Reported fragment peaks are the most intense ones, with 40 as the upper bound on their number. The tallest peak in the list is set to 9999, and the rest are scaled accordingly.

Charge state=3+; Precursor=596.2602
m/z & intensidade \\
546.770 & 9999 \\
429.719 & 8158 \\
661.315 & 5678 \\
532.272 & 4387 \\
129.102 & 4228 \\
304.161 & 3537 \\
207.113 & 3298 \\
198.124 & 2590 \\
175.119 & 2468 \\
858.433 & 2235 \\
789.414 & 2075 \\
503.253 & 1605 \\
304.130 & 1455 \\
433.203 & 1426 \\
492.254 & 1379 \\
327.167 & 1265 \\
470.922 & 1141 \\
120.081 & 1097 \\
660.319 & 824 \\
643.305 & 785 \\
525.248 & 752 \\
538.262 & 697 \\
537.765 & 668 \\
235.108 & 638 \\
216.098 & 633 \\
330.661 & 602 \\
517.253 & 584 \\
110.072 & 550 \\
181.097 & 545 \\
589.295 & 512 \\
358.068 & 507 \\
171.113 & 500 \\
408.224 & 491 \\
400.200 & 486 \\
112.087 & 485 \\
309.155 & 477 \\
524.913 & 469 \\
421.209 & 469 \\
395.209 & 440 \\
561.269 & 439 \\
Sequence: no reliable match

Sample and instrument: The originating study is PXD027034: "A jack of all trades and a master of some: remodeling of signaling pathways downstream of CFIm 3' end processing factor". organism=Homo sapiens. Recorded for this sample: material: cultured cells (cell line). Spectrometer: Q Exactive HF.